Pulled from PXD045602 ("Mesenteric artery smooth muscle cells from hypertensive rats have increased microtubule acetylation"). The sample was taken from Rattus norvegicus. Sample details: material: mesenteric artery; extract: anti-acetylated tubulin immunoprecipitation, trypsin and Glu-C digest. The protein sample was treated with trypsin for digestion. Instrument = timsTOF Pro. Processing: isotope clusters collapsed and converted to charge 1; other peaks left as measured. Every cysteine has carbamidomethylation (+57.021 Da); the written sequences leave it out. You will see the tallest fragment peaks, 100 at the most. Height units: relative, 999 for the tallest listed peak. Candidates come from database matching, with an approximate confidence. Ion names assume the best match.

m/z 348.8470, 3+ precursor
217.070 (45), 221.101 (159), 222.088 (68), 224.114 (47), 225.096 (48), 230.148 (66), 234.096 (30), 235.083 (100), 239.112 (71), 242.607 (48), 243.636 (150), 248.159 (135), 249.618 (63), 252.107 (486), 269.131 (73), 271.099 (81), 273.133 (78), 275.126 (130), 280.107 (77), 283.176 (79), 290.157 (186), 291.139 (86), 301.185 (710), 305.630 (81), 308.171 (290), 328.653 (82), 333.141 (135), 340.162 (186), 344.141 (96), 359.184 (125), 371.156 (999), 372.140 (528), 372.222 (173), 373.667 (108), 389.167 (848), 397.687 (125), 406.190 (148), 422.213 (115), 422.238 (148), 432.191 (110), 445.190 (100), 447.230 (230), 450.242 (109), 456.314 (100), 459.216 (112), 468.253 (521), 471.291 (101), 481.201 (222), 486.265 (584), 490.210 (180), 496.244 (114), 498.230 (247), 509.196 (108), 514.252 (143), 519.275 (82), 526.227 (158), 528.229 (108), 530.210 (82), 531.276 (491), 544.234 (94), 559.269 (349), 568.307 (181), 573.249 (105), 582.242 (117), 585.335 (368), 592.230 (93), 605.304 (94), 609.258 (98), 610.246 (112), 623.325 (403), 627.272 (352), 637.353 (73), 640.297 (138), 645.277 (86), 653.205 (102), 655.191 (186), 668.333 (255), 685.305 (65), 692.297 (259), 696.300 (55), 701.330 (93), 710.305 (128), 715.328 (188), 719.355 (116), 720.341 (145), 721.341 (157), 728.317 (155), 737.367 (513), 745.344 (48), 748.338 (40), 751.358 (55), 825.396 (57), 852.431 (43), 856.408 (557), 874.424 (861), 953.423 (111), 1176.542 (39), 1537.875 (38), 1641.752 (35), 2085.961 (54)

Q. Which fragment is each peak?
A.
* 248.159 = y2
* 486.265 = y4
* 243.636 = y4++
* 623.325 = y5
* 737.367 = y6
* 874.424 = y7
* 308.171 = b3
* 422.213 = b4
* 559.269 = b5
* 230.148 = y2-H2O
* 468.253 = y4-H2O
* 719.355 = y6-H2O
* 720.341 = y6-NH3
* 856.408 = y7-H2O
* 290.157 = b3-H2O
* 531.276 = a5
* 340.162 = internal-HTT
* 389.167 = internal-HNH
* 526.227 = internal-HNHH

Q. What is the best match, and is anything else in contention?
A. GLHNHHTTK
Estimated confidence: very strong, 99%